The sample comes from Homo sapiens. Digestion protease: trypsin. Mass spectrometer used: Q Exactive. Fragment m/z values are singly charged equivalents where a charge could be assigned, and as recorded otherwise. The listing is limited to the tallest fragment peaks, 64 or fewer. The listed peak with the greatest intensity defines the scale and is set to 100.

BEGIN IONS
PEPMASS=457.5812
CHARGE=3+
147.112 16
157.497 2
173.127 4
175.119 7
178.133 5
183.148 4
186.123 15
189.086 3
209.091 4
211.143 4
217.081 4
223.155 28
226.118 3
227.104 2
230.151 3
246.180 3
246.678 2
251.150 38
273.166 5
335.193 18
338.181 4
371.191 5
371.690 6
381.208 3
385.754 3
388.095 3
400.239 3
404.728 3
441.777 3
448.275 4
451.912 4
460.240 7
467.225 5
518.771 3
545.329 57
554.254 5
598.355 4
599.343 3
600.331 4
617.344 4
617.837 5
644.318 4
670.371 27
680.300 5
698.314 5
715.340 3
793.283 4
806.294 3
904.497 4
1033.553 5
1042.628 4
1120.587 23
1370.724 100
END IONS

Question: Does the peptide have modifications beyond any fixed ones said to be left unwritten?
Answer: None to report.

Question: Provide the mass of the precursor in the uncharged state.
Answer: The m/z less the proton mass (1.00728), all multiplied by 3, is 1369.722 Da.

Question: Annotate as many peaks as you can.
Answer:
  147.112 y1 +K
  335.193 y3 +ST
  448.275 y4 +L
  545.329 y5 +P
  273.166 y5++
  904.497 y9
  1033.553 y10 +E
  1120.587 y11 +S
  617.344 y12++ +L
  251.150 b2 +HL
  338.181 b3 +S
  467.225 b4 +E
  554.254 b5 +S
  698.314 b7 +SG
  518.771 b10++ +KPL
  230.151 y2-H2O
  400.239 y8-H2O++
  680.300 b7-H2O
  223.155 a2
  451.912 parent-NH3+++
  1370.724 parent
  183.148 int(PL-CO)
  186.123 int(GK)
  189.086 int(ST)
  211.143 int(PL)
  217.081 int(SE)

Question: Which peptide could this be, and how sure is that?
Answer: HLSESSGKPLSTK
Certainty: 99%
Close rivals: n/a

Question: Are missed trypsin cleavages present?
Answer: None.

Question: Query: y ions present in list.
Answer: y1, y3, y4, y5, y9, y10, y11 and y12.

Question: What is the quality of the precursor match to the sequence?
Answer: The error is +1.2 ppm, given a calculated m/z of 457.5807.

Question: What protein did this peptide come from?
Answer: Mitotic interactor and substrate of PLK1 (MISP, Q8IVT2), residues 469 to 481.